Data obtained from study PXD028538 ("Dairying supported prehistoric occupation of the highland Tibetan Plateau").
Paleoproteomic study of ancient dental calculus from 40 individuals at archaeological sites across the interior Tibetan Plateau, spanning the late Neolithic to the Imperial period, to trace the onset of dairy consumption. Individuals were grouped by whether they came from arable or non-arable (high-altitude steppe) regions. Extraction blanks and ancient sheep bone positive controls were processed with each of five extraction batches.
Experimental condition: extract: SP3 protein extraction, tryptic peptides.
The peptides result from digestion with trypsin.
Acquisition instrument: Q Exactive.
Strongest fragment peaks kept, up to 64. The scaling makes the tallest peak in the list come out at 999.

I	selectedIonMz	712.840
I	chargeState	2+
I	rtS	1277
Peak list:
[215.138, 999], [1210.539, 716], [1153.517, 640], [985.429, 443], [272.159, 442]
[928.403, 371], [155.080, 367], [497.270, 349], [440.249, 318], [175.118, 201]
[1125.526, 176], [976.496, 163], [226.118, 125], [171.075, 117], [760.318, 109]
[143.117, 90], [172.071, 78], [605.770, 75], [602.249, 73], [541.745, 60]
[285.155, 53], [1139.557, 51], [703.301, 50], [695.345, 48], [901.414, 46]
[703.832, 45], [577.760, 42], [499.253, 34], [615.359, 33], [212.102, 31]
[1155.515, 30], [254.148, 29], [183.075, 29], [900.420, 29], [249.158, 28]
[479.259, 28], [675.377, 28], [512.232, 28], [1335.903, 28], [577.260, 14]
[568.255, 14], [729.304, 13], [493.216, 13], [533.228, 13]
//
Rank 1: SGDRGETGPAGPAGPV
Posterior probability: 99%
PTMs: none
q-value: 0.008
Observed mass: 1423.665 Da
Cleavage: one end was not made by the enzyme
Peaks accounted for: {"y2+": 215.138, "b14+": 1210.539, "b13+": 1153.517, "b11+": 985.429, "y3+": 272.159, "b10+": 928.403, "internal-GP": 155.080, "y6+": 497.270, "y5+": 440.249, "a13+": 1125.526, "internal-GPA": 226.118, "b8+": 760.318, "b14++": 605.770, "b6+": 602.249, "b12++": 541.745, "b7+": 703.301, "precursor-H2O++": 703.832, "y3-H2O+": 254.148, "b13++": 577.260, "b13-H2O++": 568.255, "b11++": 493.216, "b12-NH3++": 533.228}